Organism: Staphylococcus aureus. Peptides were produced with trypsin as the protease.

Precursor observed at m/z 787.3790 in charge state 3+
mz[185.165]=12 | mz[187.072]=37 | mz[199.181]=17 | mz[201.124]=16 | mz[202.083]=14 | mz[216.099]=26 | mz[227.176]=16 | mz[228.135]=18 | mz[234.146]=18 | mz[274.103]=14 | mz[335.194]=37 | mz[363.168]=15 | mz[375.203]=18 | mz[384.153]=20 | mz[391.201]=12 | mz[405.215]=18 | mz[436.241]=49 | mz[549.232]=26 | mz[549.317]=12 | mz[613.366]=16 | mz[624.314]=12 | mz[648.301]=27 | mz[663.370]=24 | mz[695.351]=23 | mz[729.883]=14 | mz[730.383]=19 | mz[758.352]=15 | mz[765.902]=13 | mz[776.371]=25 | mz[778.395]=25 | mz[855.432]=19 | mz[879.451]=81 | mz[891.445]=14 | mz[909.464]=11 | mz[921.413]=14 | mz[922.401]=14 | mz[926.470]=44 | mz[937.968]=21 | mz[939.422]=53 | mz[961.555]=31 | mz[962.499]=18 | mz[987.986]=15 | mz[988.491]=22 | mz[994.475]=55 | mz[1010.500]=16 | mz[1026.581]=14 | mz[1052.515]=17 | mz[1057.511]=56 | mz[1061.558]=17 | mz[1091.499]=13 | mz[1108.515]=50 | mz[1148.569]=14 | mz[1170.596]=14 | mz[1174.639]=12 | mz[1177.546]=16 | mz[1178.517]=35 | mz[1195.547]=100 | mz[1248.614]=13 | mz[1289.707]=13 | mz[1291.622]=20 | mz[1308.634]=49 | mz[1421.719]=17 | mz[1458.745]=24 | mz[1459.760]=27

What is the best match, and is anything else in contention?
DASQFVQYLLSNDTDNLTTSK (prob. 0.99)

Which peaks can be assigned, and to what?
b2 = 187.072, internal LL-CO = 199.181, internal LS = 201.124, internal SN = 202.083, internal SQ = 216.099, internal LL = 227.176, internal VQ = 228.135, y2 = 234.146, b3 = 274.103, y3 = 335.194, internal SQF = 363.168, internal QFV = 375.203, b4-H2O = 384.153, internal VQY = 391.201, internal QYL = 405.215, y4 = 436.241, b5 = 549.232, b6 = 648.301, y6 = 663.370, b7-H2O = 758.352, y7 = 778.395, y8 = 879.451, b8-H2O = 921.413, b8-NH3 = 922.401, b8 = 939.422, y9 = 994.475, b9 = 1052.515, y10-NH3 = 1091.499, y10 = 1108.515, b10-NH3 = 1148.569, y11-H2O = 1177.546, y11-NH3 = 1178.517, y11 = 1195.547, y12 = 1308.634, y13 = 1421.719

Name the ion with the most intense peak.
The signal at m/z 1195.547 is annotated y11: the last 11 residues (SNDTDNLTTSK), charge 1+.

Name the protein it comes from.
Aminomethyltransferase (gcvT, P64224), residues 64 to 84.

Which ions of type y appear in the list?
y2, y3, y4, y6, y7, y8, y9, y10, y11, y12 and y13.